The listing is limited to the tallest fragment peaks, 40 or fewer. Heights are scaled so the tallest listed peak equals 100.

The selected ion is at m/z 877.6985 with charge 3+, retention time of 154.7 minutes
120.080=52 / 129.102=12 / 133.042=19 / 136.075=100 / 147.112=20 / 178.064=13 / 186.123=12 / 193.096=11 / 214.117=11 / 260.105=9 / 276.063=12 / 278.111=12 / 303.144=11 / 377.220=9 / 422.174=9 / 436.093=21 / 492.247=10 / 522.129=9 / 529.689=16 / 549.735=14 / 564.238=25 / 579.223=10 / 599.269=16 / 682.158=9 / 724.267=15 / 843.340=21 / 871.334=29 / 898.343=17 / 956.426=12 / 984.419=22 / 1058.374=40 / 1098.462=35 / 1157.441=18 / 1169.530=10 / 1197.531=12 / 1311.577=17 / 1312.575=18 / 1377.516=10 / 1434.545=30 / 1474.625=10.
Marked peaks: y1 +K at 147.112, y3 +MV at 377.220, y4 +D at 492.247, y7 +C[+57.0215]DM at 898.343, y8 +C[+57.0215] at 1058.374, y8++ at 529.689, y9 +V at 1157.441, y9++ at 579.223, y11 +GY at 1377.516, y12 +G at 1434.545, b4 at 564.238, b5 +C[+57.0215] at 724.267, b6 +F at 871.334, b7 +I at 984.419, b8 +N at 1098.462, b8++ at 549.735, b9 +V at 1197.531, b9++ at 599.269, b11 +GG at 1311.577, b12 +Y at 1474.625, y1-H2O at 129.102, b2-NH3 at 303.144, a6 at 843.340, a7 at 956.426, a9 at 1169.530, internal-NV-CO at 186.123, internal-NV at 214.117, internal-VC[+57.0215] at 260.105, internal-DC[+57.0215] at 276.063, internal-GGY at 278.111, internal-C[+57.0215]C[+57.0215]D at 436.093, internal-C[+57.0215]DMD at 522.129, immonium F at 120.080, immonium C(cam) at 133.042, immonium Y at 136.075, b11 iso1 at 1312.575
Likeliest peptide: YREDC[+57.0215]FINVGGYVC[+57.0215]C[+57.0215]DMDMVK
ID confidence: 99%
Lower-ranked matches: n/a
Modified residues: carbamidomethylation on C5, carbamidomethylation on C14 and carbamidomethylation on C15 | Elemental formula: C110H167N29O36S5 | Precursor mass error: +0.2 ppm | Intensity explained: 94% | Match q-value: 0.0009 | Organism: Brugia malayi | Measured neutral mass: 2630.074 Da | Termini: one end was not made by the enzyme

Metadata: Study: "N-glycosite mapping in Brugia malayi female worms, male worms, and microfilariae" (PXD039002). Biological source: Brugia malayi. Sample details: material: whole worms; time: adult male; treatment: PNGase F deglycosylation in 18O water; extract: total tryptic peptides (no enrichment). Digestion: trypsin. Instrument used: Q Exactive.